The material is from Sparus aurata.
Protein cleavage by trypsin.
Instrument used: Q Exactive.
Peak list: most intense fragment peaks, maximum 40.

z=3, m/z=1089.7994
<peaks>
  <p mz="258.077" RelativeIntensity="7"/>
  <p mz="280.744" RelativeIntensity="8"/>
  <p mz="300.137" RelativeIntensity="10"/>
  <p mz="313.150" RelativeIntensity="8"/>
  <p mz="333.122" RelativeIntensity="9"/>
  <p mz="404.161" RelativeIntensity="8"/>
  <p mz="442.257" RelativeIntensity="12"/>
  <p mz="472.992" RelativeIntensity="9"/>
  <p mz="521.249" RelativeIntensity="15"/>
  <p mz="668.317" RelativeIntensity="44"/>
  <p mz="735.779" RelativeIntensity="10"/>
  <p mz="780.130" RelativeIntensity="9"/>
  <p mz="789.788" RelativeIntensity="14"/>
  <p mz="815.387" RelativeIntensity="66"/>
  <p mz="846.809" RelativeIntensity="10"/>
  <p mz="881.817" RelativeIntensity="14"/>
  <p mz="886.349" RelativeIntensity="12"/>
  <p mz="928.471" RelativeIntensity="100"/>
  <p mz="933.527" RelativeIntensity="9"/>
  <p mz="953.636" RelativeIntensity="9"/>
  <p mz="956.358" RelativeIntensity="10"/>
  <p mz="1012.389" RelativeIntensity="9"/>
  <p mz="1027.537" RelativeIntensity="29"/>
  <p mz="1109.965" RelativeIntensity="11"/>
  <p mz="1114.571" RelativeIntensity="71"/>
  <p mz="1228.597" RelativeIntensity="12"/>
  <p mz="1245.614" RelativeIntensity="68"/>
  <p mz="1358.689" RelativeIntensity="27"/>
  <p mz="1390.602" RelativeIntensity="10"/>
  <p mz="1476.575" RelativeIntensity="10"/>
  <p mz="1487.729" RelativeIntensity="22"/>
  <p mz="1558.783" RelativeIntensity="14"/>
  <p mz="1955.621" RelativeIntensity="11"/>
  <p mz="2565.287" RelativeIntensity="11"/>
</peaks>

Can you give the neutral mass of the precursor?
3266.376 Da, where the mass equals 3 times (m/z − 1.00728).

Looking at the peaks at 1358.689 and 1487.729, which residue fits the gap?
The gap is 129.040, which matches glutamate (E), residue mass 129.043.

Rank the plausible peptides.
ATC[+57.0215]ASNSGHPTSC[+57.0215]C[+57.0215]SMAELMSVLFFNTMR
Confidence: 99%
Other candidates: nothing close

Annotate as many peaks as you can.
928.47 (y7), 1114.57 (y9), 1245.61 (y10), 815.39 (y6), 668.32 (y5), 1027.54 (y8), 1358.69 (y11), 1487.73 (y12), 521.25 (y4), 789.79 (b15++), 1558.78 (y13), 881.82 (b17-H2O++), 886.35 (b9), 333.12 (b3), 404.16 (b4)